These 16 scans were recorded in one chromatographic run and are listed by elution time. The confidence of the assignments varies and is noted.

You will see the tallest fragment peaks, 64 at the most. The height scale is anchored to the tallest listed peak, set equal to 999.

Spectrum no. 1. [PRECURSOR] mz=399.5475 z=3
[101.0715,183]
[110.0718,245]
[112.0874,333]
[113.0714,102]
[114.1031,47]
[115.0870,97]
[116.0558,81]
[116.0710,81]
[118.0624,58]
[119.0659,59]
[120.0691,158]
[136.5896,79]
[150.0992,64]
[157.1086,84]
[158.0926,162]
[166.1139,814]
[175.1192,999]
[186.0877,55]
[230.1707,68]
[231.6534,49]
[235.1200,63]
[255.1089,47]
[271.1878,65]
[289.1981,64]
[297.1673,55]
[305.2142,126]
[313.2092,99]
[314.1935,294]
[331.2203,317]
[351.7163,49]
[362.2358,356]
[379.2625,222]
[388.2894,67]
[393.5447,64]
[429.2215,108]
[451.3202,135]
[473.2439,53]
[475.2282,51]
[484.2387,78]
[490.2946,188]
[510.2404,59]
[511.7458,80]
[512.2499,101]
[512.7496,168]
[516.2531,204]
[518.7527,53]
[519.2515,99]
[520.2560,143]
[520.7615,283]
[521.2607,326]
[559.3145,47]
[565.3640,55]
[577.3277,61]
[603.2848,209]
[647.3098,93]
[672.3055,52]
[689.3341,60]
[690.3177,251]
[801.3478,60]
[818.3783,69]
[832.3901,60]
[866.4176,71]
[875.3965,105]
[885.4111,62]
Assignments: y_1 175.1192, y_2 331.2203, y_2^2 166.1139, b_1 362.2358, b_2 490.2946, b_3 577.3277, b_6 866.4176, y_1-H2O 157.1086, y_1-NH3 158.0926, y_2-H2O 313.2092, y_2-NH3 314.1935, y_3-NH3 429.2215, y_4-NH3 516.2531, y_5-NH3 603.2848, y_6-H2O 689.3341, y_6-NH3 690.3177, y_7-NH3 818.3783, b_3-H2O 559.3145, precursor-H2O^3 393.5447, immonium Q 101.0715, immonium R-NH3 112.0874, cleaved tag 305.2142
Proposed sequence: [+304.2071]-GQSSSDRR
Conf.: likely

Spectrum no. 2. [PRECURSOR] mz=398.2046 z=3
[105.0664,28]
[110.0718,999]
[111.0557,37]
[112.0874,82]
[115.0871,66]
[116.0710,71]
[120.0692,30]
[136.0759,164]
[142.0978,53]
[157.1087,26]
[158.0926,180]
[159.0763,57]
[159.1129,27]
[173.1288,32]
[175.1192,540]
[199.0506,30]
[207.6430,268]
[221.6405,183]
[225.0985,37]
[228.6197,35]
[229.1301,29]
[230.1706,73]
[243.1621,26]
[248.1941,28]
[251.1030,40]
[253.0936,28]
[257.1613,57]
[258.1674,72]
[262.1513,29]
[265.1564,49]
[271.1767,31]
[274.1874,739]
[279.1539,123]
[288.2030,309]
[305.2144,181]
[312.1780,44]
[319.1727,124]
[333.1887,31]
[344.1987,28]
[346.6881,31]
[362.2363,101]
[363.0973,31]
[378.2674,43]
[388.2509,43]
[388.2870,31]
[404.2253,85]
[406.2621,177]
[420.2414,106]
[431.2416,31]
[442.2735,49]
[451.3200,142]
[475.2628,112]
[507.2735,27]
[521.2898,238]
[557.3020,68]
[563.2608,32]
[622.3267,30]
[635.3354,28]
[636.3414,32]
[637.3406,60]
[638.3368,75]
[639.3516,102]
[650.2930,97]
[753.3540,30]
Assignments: y_1 175.1192, y_2 288.2030, y_4 563.2608, y_5 650.2930, b_1 406.2621, y_1-H2O 157.1087, y_1-NH3 158.0926, y_2-NH3 271.1767, a_1 378.2674, internal SC[+57.0215]D 363.0973, immonium H 110.0718, immonium R-NH3 112.0874, cleaved tag 305.2144
Proposed sequence: [+304.2071]-THSC[+57.0215]DLR
Conf.: likely

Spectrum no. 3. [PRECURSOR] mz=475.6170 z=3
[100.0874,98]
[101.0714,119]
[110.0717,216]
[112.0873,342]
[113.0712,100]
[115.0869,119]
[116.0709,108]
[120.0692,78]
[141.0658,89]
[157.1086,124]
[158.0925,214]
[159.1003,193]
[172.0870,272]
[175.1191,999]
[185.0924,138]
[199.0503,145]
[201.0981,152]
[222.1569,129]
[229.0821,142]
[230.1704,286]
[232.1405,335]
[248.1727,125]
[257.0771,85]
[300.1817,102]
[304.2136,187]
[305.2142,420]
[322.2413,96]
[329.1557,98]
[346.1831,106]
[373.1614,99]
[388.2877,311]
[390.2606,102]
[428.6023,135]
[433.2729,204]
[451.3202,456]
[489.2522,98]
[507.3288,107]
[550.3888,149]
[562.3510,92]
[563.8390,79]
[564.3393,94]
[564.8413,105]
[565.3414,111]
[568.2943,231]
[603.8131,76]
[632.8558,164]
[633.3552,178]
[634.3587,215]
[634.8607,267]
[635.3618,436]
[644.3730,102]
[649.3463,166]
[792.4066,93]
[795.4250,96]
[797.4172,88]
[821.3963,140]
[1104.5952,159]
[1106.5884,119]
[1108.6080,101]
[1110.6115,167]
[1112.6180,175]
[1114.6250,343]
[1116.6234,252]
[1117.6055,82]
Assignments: none made
Proposed sequence: unassigned

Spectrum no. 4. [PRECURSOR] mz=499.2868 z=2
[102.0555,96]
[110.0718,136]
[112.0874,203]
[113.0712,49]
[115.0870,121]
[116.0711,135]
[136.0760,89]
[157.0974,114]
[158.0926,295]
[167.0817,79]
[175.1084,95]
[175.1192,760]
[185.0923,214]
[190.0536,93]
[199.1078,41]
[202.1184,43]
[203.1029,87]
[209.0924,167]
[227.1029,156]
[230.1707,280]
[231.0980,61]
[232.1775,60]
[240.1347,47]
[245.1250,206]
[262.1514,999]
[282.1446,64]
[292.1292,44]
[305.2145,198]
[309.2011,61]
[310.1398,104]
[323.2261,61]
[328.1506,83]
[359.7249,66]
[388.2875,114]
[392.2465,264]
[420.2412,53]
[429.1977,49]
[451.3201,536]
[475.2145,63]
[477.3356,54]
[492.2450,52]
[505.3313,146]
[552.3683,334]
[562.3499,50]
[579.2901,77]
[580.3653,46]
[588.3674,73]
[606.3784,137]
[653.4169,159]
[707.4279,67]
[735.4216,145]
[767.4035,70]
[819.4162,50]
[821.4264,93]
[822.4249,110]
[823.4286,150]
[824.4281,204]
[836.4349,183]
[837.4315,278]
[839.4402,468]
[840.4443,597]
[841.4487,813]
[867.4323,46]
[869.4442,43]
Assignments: none made
Proposed sequence: unidentified

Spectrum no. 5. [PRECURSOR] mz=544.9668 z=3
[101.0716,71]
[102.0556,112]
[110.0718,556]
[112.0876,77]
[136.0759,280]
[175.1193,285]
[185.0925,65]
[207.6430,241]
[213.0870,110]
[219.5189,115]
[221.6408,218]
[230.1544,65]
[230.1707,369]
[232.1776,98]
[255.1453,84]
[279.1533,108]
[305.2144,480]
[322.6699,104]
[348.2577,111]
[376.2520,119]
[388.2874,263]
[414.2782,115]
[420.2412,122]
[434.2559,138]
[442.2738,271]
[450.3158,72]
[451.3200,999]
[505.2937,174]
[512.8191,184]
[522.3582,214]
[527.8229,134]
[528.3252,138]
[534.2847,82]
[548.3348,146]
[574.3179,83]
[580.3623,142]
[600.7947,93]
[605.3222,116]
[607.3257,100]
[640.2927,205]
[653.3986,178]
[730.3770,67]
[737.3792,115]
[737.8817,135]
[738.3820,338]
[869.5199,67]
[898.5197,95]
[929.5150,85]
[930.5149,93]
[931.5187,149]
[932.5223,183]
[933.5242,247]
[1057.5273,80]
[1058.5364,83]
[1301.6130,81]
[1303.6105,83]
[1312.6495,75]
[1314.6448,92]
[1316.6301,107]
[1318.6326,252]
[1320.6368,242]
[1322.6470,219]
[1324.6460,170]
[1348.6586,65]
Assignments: y_1 451.3200, y_2 580.3623, y_7^2 607.3257, b_1 420.2412, b_2 534.2847, b_3 605.3222, immonium E 102.0556, immonium R-NH3 112.0876, immonium Y 136.0759, cleaved tag 305.2144
Proposed sequence: [+304.2071]-DNAYREEK[+304.2071]
Conf.: likely

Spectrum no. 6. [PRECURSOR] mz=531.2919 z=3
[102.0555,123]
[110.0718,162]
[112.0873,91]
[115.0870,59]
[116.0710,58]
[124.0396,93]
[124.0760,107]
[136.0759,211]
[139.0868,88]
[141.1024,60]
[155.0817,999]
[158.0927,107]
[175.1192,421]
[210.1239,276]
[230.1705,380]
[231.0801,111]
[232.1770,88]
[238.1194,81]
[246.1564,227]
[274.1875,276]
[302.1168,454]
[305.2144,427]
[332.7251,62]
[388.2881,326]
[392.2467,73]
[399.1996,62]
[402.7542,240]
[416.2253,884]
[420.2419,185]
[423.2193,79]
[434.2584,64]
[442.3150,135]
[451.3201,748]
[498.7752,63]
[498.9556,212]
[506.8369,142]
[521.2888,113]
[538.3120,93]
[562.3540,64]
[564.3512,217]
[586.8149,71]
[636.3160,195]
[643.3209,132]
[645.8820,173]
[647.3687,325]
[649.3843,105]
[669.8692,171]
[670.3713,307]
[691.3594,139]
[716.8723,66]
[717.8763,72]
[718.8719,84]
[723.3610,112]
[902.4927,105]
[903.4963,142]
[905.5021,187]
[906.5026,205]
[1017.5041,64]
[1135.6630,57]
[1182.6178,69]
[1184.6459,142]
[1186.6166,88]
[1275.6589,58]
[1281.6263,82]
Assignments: y_1 451.3201, y_7^2 586.8149, b_1 420.2419, b_2 521.2888, y_2-H2O 562.3540, b_5-H2O^2 416.2253, a_1 392.2467, a_3 649.3843, immonium E 102.0555, immonium R-NH3 112.0873, immonium Y 136.0759, cleaved tag 305.2144
Proposed sequence: [+304.2071]-DTRGDYEK[+304.2071]
Conf.: long shot

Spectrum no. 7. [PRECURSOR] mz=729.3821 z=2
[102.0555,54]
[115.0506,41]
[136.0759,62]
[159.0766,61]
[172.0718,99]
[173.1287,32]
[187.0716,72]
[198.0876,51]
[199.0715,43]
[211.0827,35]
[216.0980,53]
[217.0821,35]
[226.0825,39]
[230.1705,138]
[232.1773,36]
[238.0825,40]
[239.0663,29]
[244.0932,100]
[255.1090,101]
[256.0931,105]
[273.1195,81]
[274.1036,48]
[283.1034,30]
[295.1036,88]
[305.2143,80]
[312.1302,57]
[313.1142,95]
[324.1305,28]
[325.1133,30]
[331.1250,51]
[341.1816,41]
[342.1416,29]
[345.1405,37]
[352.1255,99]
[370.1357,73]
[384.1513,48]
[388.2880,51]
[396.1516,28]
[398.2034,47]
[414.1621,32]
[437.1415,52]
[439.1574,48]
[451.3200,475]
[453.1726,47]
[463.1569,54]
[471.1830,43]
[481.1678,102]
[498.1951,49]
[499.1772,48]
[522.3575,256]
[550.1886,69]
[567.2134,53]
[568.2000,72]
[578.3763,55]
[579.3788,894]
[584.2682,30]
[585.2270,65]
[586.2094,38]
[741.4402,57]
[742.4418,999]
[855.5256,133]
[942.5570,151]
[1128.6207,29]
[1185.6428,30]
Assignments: none made
Proposed sequence: unknown

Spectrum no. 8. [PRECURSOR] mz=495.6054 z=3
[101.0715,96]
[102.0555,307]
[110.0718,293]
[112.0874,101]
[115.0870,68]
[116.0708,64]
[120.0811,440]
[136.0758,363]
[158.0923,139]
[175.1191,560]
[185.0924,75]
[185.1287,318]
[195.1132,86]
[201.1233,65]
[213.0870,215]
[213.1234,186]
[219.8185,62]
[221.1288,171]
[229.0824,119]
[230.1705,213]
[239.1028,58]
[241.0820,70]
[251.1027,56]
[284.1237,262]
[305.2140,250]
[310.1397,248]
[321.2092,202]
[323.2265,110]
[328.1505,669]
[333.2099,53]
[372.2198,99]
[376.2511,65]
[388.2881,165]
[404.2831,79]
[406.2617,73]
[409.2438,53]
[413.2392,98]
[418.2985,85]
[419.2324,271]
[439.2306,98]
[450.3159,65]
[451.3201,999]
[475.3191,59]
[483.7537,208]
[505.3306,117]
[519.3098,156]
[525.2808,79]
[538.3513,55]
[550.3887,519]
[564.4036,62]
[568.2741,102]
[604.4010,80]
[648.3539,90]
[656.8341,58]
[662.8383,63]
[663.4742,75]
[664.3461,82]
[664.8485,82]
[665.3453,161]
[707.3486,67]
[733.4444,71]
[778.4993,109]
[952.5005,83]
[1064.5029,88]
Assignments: y_1 175.1191, y_3 439.2306, y_4 568.2741, y_6^2 419.2324, y_7^2 483.7537, b_1 404.2831, b_2 519.3098, b_3 648.3539, y_1-NH3 158.0923, y_5-NH3 707.3486, y_8-NH3 1064.5029, immonium E 102.0555, immonium R-NH3 112.0874, immonium Y 136.0758, cleaved tag 305.2140
Proposed sequence: [+304.2071]-VDELRETYR
Conf.: very likely

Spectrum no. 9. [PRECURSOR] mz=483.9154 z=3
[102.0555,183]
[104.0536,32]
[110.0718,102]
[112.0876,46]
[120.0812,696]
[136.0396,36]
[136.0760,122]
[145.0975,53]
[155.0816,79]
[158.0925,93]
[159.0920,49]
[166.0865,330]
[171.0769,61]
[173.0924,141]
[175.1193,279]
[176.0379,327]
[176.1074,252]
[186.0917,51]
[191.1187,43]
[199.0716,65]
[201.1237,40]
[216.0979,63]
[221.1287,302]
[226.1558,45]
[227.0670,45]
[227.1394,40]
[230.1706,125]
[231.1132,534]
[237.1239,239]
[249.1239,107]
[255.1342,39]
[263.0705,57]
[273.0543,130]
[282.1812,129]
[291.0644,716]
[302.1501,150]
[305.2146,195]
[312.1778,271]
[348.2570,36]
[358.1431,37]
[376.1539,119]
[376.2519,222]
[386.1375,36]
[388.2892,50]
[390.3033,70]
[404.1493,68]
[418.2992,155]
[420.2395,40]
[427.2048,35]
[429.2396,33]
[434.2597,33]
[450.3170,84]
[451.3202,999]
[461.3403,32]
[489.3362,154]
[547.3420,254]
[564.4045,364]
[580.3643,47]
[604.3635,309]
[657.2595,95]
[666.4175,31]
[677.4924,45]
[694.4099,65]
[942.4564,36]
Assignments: y_1 175.1193, y_2 312.1778, y_3 427.2048, y_5 657.2595, b_1 418.2992, b_2 547.3420, b_3 694.4099, y_1-NH3 158.0925, a_1 390.3033, a_3 666.4175, immonium E 102.0555, immonium H 110.0718, immonium R-NH3 112.0876, immonium F 120.0812, cleaved tag 305.2146
Proposed sequence: [+304.2071]-LEFVDDDHR
Conf.: very likely

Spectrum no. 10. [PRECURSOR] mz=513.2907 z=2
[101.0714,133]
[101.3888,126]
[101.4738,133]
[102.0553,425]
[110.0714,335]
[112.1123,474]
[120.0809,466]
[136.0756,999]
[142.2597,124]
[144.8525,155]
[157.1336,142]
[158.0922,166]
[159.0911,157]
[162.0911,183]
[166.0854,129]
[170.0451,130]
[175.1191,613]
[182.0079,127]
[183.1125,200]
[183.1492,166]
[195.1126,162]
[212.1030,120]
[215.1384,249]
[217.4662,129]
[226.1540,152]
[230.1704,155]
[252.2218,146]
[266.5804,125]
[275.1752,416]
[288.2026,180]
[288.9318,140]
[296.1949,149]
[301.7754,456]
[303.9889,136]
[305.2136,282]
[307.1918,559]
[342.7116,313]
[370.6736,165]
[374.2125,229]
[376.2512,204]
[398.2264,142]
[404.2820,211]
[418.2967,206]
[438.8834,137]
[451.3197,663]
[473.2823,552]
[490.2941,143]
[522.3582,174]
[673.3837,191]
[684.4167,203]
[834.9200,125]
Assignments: none made
Proposed sequence: no peptide assigned

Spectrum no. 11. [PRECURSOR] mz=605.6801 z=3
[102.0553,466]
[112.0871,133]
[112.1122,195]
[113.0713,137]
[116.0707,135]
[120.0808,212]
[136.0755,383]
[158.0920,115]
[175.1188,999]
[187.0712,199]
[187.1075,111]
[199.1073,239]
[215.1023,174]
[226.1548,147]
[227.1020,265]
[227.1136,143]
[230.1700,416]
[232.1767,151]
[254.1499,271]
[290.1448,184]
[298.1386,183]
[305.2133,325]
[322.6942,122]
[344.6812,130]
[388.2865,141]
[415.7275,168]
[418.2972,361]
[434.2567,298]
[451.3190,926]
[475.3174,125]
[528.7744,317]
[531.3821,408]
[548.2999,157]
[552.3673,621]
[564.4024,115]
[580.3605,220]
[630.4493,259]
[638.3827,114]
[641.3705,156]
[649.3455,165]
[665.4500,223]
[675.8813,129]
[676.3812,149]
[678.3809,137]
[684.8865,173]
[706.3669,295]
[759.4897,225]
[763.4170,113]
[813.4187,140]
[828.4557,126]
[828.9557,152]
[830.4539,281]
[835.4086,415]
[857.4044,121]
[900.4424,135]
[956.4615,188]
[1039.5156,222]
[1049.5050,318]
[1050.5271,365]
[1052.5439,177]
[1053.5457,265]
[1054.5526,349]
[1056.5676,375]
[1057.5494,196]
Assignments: y_1 175.1188, y_5^2 322.6942, y_7 830.4539, y_7^2 415.7275, y_9^2 528.7744, b_1 418.2972, b_2 531.3821, b_3 630.4493, b_4 759.4897, y_1-NH3 158.0920, y_7-NH3 813.4187, y_9-NH3 1039.5156, immonium E 102.0553, immonium R-NH3 112.0871, cleaved tag 305.2133
Proposed sequence: [+304.2071]-LLVEPEGEAIRER
Conf.: very likely

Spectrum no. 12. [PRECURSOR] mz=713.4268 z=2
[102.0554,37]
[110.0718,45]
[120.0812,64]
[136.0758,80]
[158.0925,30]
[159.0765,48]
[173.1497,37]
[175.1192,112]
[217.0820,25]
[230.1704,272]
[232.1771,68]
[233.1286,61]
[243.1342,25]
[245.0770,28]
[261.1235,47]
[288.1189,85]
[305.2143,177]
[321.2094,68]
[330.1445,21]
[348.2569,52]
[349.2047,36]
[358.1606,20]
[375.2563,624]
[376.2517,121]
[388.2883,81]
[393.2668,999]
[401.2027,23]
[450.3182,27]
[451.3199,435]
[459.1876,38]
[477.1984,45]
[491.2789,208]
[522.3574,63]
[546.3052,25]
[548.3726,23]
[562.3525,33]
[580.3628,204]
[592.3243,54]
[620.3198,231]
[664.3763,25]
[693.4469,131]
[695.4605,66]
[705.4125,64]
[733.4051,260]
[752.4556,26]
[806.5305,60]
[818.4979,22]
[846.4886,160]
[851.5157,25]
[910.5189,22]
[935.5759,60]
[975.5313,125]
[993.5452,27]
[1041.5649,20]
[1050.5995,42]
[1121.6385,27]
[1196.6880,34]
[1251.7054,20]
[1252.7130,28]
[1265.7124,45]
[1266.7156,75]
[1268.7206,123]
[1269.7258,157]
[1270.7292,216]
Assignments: y_1 451.3199, y_2 580.3628, y_3 693.4469, y_4 806.5305, y_5 935.5759, y_6 1050.5995, b_1 376.2517, b_2 491.2789, b_3 620.3198, b_4 733.4051, b_5 846.4886, b_6 975.5313, y_2-H2O 562.3525, a_1 348.2569, a_3 592.3243, a_4 705.4125, a_5 818.4979, internal DEL 358.1606, immonium E 102.0554, cleaved tag 305.2143
Proposed sequence: [+304.2071]-ADELLEK[+304.2071]
Conf.: very likely

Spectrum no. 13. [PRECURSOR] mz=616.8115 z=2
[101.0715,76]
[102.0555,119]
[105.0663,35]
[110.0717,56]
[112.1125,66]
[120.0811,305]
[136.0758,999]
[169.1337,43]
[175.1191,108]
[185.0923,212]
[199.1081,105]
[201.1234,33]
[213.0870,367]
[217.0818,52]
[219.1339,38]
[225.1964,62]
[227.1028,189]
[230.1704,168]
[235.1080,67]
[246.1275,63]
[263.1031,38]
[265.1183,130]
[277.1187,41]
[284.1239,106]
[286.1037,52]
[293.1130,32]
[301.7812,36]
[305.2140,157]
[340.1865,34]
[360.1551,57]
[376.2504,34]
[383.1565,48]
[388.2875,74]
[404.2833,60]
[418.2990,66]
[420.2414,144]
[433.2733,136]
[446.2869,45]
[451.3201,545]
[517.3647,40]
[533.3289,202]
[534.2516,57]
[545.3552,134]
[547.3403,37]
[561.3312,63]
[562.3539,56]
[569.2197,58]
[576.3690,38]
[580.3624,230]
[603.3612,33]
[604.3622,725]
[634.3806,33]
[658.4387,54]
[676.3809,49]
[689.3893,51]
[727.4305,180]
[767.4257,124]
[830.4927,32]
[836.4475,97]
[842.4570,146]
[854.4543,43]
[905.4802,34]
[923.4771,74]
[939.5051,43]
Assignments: y_2 219.1339, b_1 420.2414, b_2 533.3289, b_3 604.3622, b_4 767.4257, b_5 854.4543, y_2-H2O 201.1234, b_5-H2O 836.4475, a_3 576.3690, immonium Y 136.0758, cleaved tag 305.2140
Proposed sequence: [+304.2071]-DLAYSC[+57.0215]LS
Conf.: likely

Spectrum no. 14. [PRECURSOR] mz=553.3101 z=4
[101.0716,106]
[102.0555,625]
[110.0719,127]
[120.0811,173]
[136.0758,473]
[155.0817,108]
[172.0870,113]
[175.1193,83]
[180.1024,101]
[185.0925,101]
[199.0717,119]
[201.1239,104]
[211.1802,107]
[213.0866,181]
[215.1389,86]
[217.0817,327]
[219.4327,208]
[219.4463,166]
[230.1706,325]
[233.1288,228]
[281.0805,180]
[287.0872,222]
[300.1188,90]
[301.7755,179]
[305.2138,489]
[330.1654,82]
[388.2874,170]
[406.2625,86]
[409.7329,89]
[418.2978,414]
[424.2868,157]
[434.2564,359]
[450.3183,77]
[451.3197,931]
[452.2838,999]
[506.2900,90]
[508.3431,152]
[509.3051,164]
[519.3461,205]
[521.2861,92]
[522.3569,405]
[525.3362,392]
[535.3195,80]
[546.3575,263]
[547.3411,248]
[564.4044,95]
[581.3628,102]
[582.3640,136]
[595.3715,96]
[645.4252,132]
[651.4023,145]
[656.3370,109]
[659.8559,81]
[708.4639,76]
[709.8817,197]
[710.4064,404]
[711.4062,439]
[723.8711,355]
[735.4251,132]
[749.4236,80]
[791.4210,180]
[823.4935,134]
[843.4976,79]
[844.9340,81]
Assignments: y_1 451.3197, y_2 522.3569, y_3 651.4023, y_9^2 710.4064, b_1 434.2564, b_2 547.3411, b_4 791.4210, b_9^2 723.8711, b_11^2 844.9340, a_1 406.2625, a_2 519.3461, immonium Q 101.0716, immonium E 102.0555, cleaved tag 305.2138
Proposed sequence: [+304.2071]-ELEDIERQEIEAK[+304.2071]
Conf.: very likely

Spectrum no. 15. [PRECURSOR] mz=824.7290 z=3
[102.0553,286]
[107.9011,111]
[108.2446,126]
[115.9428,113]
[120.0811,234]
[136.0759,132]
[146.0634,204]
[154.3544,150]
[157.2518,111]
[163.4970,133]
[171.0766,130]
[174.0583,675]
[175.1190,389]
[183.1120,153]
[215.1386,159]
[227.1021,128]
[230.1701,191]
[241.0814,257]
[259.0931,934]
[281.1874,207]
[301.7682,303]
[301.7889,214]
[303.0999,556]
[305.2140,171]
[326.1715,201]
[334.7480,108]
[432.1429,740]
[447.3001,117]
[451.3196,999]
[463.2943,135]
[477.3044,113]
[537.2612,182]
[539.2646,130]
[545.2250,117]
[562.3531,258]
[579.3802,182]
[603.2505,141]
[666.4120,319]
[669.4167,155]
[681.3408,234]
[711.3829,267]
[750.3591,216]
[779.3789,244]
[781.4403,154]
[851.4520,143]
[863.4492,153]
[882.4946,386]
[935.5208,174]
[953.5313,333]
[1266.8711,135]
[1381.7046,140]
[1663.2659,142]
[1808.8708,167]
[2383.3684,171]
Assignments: y_1 451.3196, y_2 579.3802, y_3 666.4120, y_4 781.4403, y_5 882.4946, y_6 953.5313, b_1 174.0583, b_2 303.0999, b_3 432.1429, b_4 545.2250, y_2-NH3 562.3531, y_6-H2O 935.5208, y_14-H2O 1808.8708, a_1 146.0634, internal IT 215.1386, internal EE-H2O 241.0814, internal EE 259.0931, immonium E 102.0553, cleaved tag 305.2140
Proposed sequence: [+42.0106]-MEEITDGVNNM[+15.9949]NLATDSQK[+304.2071]
Conf.: very likely

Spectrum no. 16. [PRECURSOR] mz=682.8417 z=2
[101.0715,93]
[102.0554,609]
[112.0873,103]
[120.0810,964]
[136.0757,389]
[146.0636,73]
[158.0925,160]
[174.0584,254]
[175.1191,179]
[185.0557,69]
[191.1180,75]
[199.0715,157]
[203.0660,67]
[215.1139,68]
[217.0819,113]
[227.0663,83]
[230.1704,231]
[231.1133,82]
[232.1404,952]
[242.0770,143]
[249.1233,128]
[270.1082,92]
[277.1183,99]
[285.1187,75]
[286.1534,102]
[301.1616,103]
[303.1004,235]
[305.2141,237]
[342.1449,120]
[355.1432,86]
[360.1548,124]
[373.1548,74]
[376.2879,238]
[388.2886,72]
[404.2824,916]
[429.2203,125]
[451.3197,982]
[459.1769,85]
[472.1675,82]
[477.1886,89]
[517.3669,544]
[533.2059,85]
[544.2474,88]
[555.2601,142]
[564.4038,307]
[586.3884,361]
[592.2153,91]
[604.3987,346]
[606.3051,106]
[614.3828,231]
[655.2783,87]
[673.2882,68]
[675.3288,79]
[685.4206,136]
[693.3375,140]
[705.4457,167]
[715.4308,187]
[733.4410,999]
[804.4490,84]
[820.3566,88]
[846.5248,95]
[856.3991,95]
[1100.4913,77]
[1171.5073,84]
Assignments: y_1 451.3197, y_2 614.3828, y_3 685.4206, b_1 174.0584, b_2 303.1004, b_4-H2O 533.2059, a_1 146.0636, immonium E 102.0554, immonium F 120.0810, immonium Y 136.0757, cleaved tag 305.2141
Proposed sequence: [+42.0106]-MEFTEAYK[+304.2071]
Conf.: likely

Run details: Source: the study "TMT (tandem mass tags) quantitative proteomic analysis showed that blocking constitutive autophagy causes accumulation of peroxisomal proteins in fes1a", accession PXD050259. The sample was sourced from Arabidopsis thaliana. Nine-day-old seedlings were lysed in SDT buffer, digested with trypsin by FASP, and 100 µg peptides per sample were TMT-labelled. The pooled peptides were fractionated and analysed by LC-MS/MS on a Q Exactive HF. Conditions of this sample: material: seedlings; medium: MS solid medium. Proteolysis was carried out with trypsin. Mass spectrometer: Q Exactive HF. Fragmentation method: HCD.